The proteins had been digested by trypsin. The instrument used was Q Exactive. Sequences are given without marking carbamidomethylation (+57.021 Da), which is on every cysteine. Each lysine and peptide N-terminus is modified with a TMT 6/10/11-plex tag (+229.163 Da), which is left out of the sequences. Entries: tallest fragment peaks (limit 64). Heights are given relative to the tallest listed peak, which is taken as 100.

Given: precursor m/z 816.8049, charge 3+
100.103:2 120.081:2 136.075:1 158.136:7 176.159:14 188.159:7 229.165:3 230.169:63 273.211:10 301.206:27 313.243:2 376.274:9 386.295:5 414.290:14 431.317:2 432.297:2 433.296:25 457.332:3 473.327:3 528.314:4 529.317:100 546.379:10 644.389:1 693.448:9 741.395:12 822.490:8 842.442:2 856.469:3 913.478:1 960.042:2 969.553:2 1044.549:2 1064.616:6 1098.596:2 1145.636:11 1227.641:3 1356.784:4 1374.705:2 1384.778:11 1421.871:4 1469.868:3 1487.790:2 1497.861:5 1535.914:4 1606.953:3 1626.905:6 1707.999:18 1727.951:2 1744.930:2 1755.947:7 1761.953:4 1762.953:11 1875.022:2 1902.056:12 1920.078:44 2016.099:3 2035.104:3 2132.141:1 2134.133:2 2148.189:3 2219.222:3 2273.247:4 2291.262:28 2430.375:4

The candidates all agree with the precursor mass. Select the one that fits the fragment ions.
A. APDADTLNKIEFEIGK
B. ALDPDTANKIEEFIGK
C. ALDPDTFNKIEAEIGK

B, namely ALDPDTANKIEEFIGK. Number of matched b and y ions: 14 for A, 24 for B and 14 for C.

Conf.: confident, 99%
Assigned peaks: {"120.081": "imm F", "230.169": "cleaved tag", "273.211": "a1", "301.206": "b1", "376.274": "y1", "386.295": "a2", "414.290": "b2", "433.296": "y2", "529.317": "b3", "546.379": "y3", "644.389": "int(TANK)", "693.448": "y4", "741.395": "b5", "822.490": "y5", "842.442": "b6", "856.469": "int(PDTANK)", "913.478": "b7", "1064.616": "y7", "1356.784": "a9", "1384.778": "b9", "1421.871": "y8", "1469.868": "a10", "1497.861": "b10", "1535.914": "y9", "1606.953": "y10", "1626.905": "b11", "1707.999": "y11", "1727.951": "a12", "1755.947": "b12", "1902.056": "y13-18", "1920.078": "y13", "2016.099": "b14", "2035.104": "y14", "2148.189": "y15"}